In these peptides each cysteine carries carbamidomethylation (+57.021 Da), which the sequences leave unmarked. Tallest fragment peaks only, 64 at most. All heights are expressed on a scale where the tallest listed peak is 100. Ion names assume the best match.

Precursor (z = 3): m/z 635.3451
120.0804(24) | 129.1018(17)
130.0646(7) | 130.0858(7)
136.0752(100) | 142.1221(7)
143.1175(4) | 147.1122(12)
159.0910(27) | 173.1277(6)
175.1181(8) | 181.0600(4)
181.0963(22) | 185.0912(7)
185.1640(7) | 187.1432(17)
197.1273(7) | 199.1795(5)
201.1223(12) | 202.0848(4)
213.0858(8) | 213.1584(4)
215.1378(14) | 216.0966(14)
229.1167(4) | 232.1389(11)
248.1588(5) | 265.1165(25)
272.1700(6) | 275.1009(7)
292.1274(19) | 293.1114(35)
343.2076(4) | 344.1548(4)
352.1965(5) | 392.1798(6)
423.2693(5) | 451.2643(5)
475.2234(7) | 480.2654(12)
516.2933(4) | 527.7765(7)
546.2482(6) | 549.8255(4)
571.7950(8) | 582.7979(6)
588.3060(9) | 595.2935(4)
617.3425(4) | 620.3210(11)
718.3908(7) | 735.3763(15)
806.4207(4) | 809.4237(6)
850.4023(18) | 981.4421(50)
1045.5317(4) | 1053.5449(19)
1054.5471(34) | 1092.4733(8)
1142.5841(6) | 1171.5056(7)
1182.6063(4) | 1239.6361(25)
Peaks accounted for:
516.29: y4
617.34: y5 +T
718.39: y6 +T
1045.53: y9 +PTE
1142.58: y10 +P
571.80: y10++
1239.64: y11 +P
620.32: y11++
215.14: b2 +LT
197.13: b2-H2O
187.14: a2
Top hit: LTVTLHPPPTETTLRPM
Probability correct: 90%
PTMs: none | Mass error: -5.4 ppm | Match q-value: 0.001 | Source protein: Titin (Ttn, A2ASS6) | Protein positions: 33568-33584 | Organism: Mus musculus | Measured neutral mass: 1903.013 Da | Peptide ends: one end was not made by the enzyme

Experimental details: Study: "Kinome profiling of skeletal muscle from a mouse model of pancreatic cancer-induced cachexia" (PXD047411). This sample is of Mus musculus origin. Sample details: strain: C57BL/6J; material: quadriceps muscle; extract: multiplexed kinase inhibitor bead enrichment. The sample was digested using trypsin. Instrument: Q Exactive HF (fragmentation by HCD).